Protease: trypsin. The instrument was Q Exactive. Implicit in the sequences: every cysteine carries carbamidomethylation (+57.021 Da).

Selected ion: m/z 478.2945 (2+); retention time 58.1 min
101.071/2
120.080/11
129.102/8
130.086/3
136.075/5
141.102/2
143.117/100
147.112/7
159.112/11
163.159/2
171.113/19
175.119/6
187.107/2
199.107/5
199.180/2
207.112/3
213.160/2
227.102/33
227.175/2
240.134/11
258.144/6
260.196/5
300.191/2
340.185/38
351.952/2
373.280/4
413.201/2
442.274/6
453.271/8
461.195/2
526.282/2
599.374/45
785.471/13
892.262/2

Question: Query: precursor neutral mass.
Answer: Neutral mass = 2 × (m/z − 1.00728) = 954.574 Da.

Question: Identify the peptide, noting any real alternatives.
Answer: GISVPELLK [99%]

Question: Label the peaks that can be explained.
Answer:
147.112 → y1
260.196 → y2
373.280 → y3
599.374 → y5
300.191 → y5(2+)
785.471 → y7
171.113 → b2
258.144 → b3
129.102 → y1-H2O
130.086 → y1-NH3
240.134 → b3-H2O
143.117 → a2
159.112 → internal SV-CO
187.107 → internal SV
199.107 → internal PE-CO
199.180 → internal LL-CO
227.102 → internal PE
227.175 → internal LL
340.185 → internal PEL
413.201 → internal SVPE
453.271 → internal PELL

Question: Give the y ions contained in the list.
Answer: y1, y2, y3, y5 and y7.

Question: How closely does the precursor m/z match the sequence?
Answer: We calculate m/z 478.2948, so the error is -0.6 ppm.

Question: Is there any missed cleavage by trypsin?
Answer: It has none.